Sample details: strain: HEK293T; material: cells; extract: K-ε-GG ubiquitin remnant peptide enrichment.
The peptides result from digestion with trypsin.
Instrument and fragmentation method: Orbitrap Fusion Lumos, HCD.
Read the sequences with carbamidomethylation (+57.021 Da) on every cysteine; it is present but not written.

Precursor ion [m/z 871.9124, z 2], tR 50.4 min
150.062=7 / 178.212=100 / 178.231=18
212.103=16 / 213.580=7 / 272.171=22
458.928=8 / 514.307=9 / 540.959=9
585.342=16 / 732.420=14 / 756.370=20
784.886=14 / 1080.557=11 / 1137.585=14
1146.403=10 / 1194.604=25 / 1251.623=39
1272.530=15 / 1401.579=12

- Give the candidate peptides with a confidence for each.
  SSGPYGGGGQYFAK[GG]PR
ID confidence: 99%

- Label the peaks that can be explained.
  272.171 -> y2, 514.307 -> y3, 585.342 -> y4, 732.420 -> y5, 756.370 -> y13^2, 784.886 -> y14^2, 1080.557 -> y8, 1137.585 -> y9, 1194.604 -> y10, 1251.623 -> y11

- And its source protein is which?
  Heterogeneous nuclear ribonucleoprotein A1 (HNRNPA1, P09651), residues 337 to 352.

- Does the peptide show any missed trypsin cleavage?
  Missed sites: 0.

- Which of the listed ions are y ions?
  y2, y3, y4, y5, y8, y9, y10, y11, y13 and y14.